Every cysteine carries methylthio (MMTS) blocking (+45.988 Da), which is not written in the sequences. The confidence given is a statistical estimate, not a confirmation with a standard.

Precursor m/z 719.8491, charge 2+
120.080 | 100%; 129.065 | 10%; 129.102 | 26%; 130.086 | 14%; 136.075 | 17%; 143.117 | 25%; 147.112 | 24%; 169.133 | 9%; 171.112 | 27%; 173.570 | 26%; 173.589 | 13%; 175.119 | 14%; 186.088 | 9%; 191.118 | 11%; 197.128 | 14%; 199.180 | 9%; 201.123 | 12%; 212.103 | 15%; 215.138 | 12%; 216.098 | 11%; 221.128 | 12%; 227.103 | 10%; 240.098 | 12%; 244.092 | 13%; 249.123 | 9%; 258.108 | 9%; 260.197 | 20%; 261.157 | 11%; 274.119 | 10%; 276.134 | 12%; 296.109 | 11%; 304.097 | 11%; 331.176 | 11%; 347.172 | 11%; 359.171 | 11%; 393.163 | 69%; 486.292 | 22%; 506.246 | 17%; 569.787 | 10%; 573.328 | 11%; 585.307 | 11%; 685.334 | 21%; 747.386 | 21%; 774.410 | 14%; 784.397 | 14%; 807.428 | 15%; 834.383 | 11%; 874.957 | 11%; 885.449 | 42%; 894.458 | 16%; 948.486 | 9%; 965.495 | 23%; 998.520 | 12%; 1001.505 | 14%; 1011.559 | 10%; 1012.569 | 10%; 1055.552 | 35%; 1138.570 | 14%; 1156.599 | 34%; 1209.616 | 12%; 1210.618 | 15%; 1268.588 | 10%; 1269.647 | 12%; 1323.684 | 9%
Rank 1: VADGMAFGALLPCK
ID confidence: firm
Monoisotopic mass: 1437.6818 Da; Bond coverage: 8 of 13; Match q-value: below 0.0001; Protein match: Poly [ADP-ribose] polymerase 1 (Parp1, P11103); Taxon: Mus musculus; Stretches of unproven order: V1-A2, D3-M5, G8-L10
Fragment matches:
120.08	F immonium
129.10	y1-H2O
130.09	y1-NH3
143.12	a2
147.11	y1
171.11	b2
244.09	int(ADG)
276.13	int(AFG)
296.11	y2
304.10	int(DGM)
347.17	int(AFGA)
393.16	y3
506.25	y4
747.39	y7
894.46	y8
965.50	y9
1268.59	y12
Looks chimeric with: AGTFQAFEQFGQQLLAHGHYASPEIK, charge 4, m/z 719.61; its peaks: b2 129.07, y2 260.20, y4 486.29, y7 807.43, y9 1001.51, y10 1138.57

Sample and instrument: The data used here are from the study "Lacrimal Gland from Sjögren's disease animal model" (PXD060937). Source organism: Mus musculus. Enzyme used for proteolysis: trypsin. The instrument was Orbitrap Fusion ETD, and the fragmentation method was HCD.